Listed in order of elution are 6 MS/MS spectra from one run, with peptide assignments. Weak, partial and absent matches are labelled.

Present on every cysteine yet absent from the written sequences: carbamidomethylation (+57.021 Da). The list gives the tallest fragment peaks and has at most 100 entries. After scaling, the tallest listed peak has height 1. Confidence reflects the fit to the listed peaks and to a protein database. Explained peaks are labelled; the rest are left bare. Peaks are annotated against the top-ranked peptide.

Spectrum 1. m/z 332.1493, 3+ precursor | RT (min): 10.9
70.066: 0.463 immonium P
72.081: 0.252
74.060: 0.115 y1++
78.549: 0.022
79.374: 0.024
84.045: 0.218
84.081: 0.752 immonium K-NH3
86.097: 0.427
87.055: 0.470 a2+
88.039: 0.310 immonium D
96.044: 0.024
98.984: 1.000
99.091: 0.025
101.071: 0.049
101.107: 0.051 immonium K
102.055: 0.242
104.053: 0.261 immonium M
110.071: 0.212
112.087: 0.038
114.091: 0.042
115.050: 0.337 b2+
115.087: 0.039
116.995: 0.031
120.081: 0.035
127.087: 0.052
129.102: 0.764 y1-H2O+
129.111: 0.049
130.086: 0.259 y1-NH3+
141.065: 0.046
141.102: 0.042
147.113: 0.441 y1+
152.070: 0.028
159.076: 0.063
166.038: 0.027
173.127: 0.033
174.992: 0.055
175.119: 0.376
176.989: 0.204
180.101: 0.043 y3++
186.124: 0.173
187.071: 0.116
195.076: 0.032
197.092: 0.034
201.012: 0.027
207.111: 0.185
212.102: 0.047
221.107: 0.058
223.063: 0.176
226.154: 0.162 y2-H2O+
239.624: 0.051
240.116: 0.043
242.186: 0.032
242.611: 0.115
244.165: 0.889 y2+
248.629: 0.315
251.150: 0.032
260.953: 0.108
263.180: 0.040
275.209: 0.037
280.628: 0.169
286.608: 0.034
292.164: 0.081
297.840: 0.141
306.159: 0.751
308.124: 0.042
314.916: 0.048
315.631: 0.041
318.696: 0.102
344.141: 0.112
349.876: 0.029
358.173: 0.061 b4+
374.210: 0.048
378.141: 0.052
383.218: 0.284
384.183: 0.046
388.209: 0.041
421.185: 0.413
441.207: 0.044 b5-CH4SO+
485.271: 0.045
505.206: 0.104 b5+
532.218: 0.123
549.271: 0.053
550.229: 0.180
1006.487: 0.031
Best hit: GGKDM(ox)MDPK
Confidence: 75%
Next best: GGKDMM(ox)DPK [5%]

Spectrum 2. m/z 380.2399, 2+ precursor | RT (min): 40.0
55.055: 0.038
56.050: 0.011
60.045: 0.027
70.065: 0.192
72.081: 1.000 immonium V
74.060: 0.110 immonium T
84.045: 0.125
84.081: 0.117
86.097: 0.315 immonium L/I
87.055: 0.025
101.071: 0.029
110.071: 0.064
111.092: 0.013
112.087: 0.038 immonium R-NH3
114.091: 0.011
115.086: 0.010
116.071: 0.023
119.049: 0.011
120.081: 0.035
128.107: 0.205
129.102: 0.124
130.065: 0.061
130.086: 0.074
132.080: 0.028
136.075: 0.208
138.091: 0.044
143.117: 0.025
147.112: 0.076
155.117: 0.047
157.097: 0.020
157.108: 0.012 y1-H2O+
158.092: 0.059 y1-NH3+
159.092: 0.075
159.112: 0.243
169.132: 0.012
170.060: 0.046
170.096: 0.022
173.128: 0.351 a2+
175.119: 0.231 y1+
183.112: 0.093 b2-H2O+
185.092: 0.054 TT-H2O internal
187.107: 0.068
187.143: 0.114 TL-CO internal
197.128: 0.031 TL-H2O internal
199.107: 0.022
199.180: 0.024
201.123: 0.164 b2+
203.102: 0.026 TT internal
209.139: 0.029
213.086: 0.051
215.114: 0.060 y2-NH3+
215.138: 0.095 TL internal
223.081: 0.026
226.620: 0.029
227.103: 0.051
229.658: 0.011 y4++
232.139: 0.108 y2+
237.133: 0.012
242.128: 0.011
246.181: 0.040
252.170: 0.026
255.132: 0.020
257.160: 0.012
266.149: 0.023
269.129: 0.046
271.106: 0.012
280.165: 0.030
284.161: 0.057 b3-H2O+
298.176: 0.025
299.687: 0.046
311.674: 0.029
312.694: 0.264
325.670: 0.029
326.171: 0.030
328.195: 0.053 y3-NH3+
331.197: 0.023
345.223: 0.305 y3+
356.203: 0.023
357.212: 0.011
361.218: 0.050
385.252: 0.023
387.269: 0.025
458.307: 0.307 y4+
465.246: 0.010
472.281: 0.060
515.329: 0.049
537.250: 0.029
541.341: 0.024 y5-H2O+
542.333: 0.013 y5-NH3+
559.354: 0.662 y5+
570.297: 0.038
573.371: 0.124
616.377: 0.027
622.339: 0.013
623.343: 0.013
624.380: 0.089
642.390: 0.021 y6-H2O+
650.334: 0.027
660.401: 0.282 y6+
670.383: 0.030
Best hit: VTTLIGR
Confidence: 98%
Matched intensity: 56%; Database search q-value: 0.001; Species: Mytilus edulis; Order taken from the database: none

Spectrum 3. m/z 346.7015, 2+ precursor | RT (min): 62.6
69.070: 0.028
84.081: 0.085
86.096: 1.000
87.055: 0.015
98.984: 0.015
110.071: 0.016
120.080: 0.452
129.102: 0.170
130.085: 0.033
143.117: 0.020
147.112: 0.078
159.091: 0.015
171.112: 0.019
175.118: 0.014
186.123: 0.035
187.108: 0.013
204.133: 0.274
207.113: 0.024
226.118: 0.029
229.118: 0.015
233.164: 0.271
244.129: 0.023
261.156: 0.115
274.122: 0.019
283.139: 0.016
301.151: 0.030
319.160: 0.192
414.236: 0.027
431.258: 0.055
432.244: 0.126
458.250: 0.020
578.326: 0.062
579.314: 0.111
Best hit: unknown

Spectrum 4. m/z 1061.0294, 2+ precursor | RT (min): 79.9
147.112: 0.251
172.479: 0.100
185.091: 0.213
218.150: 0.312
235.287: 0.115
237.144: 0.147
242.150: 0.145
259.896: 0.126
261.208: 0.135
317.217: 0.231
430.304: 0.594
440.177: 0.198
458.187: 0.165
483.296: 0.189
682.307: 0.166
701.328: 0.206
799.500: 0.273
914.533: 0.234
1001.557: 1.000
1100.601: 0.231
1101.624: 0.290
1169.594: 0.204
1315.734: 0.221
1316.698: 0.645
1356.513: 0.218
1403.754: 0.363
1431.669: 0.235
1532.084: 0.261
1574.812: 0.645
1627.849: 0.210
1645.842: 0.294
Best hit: no peptide assigned

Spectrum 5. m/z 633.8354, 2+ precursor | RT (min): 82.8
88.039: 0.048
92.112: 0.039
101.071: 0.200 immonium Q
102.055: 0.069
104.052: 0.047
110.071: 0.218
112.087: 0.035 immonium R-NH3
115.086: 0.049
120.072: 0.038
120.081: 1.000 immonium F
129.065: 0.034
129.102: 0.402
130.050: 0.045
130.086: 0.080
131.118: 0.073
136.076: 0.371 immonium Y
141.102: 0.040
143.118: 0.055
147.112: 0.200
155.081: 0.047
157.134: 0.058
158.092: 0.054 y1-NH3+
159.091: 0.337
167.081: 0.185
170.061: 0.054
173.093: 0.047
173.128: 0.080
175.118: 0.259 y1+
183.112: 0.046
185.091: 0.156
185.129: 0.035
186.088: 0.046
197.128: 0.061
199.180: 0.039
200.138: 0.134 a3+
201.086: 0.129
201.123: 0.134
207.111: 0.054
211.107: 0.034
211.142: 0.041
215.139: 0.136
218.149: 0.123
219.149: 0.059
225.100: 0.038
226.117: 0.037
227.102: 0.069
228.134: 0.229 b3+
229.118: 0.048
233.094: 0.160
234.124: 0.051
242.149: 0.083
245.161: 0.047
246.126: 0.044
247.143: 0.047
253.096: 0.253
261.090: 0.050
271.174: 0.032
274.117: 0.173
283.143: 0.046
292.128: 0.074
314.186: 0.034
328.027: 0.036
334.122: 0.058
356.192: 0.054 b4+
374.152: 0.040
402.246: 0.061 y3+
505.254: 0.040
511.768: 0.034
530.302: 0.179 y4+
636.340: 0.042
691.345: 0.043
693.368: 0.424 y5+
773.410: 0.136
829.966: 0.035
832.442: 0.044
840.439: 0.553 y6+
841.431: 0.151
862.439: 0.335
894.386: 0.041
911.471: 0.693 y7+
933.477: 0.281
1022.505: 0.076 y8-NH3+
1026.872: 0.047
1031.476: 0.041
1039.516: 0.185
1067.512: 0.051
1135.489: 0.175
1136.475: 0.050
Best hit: GGLQAFYQINR
Confidence: 98%
Matched intensity: 40%; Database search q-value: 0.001; Order taken from the database: G1-L3, I9-N10

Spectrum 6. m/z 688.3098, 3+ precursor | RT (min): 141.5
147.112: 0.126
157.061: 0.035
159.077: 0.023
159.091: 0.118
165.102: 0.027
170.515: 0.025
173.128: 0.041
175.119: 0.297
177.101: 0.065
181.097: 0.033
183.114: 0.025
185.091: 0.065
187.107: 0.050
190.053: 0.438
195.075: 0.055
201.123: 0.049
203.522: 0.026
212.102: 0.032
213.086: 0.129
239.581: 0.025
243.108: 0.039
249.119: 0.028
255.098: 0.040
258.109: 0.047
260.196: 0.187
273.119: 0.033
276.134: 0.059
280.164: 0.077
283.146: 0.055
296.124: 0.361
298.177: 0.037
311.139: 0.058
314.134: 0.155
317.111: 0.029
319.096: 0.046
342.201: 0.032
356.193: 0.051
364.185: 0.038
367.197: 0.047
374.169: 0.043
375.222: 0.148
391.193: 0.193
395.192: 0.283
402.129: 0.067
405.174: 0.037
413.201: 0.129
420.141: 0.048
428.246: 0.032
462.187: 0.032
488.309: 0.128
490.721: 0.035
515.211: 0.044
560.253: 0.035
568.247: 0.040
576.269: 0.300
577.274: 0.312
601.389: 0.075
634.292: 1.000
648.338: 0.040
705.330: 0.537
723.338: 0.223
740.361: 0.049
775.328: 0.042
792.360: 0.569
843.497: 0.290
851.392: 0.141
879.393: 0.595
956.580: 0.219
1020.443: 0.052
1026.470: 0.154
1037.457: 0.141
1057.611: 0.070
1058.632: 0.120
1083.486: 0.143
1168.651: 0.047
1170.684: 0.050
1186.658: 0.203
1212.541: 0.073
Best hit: not identified

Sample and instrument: The sample under study is from Mytilus edulis. Conditions of this sample: material: digestive gland mitochondria; extract: phosphoprotein enrichment; treatment: hypoxia-reoxygenation (10 min anoxia, 15 min reoxygenation). Digestion enzyme: trypsin. Spectra from Q Exactive.